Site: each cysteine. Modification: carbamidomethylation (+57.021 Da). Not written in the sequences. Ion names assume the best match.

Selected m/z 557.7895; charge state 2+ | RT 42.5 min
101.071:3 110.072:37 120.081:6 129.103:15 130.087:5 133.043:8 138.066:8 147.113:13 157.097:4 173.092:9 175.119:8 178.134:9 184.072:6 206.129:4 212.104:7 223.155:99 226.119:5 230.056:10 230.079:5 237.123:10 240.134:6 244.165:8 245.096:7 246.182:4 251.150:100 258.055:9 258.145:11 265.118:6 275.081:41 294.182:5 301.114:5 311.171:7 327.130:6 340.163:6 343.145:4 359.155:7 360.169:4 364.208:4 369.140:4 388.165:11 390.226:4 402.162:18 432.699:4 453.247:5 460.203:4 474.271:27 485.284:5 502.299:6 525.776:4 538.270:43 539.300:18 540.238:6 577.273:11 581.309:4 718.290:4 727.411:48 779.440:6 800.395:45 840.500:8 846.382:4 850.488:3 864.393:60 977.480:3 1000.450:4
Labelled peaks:
mz,ion
101.07,immonium Q
129.10,y1-H2O
130.09,y1-NH3
133.04,a1
147.11,y1
258.06,b2-NH3
258.15,y2-NH3
275.08,b2
360.17,a3
364.21,y6++
388.17,b3
502.30,y4
727.41,y6
840.50,y7
Proposed peptides:
#1 CNLPQNLQK - 99%
PTMs: only the fixed ones; Molecular formula: C46H79N15O15S; Calculated mass: 1113.5601 Da; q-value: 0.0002; Taxon: Homo sapiens; Precursor neutral mass: 1113.564 Da; Order not shown by the fragments: C1-N2, P4-Q5, N6-Q8
Probably mixed in: HLPNDPM[+15.9949]FK/2 at m/z 557.77, with b2 251.15, y2 294.18, y4 538.27, b5 577.27, y7 864.39, y8 977.48

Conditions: Biological source: Homo sapiens. Left ventricular myocardial biopsies from patients with aortic valve stenosis, mitral valve regurgitation and healthy donor hearts were profiled by label-free proteomics to find disease- and sex-specific protein changes. Individual samples were measured on an Orbitrap Fusion, and a pooled reference peptide mix from all groups was measured on a Q Exactive HF-X. Sample details: run type: pooled QC; method: Q Exactive HF-X, label-free data-dependent acquisition, unfractionated. The peptides come from proteins digested with trypsin. Ion dissociation was performed by HCD.